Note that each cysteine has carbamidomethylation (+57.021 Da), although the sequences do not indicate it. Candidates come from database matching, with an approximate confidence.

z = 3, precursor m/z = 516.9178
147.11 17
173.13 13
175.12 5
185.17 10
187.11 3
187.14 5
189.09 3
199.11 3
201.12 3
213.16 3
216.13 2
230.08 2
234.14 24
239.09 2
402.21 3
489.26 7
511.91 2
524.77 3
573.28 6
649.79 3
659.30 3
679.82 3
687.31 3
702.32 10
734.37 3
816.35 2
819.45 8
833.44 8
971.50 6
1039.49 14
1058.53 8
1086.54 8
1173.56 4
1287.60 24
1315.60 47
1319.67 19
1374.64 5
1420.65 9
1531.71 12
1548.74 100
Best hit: NDDRPGIRDFESK, probability 90%
Calculated mass: 1547.7328 Da; Share of listed intensity explained: 62%; Bond coverage: 5 of 12; Protein match: Probable RNA 3'-terminal phosphate cyclase-like protein (ZK1127.5, Q23400); Position in protein: 36-48; Organism: Caenorhabditis elegans; Order not shown by the fragments: N1-D2, D3-R4, P5-D9, F10-E11
What each peak is: 147.11: y1 | 234.14: y2 | 524.77: y9^2 | 1319.67: y11 | 230.08: b2 | 1039.49: b9 | 1315.60: b11 | 216.13: y2-H2O | 649.79: b11-NH3^2 | 1287.60: a11 | 1548.74: precursor

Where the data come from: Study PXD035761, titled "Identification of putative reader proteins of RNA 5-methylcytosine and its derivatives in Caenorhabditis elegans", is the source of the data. The sample derives from Caenorhabditis elegans. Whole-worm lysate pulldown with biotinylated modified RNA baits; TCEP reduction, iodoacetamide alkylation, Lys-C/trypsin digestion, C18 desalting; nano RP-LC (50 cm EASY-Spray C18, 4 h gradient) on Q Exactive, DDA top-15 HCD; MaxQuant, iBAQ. Conditions of this sample: material: whole worm lysate, RNA bait pulldown; time: gravid adult; medium: NGM plates with E. coli HB101. The sample was digested using trypsin. Spectra from Q Exactive. The software merged each recognised isotope cluster into one peak at charge 1.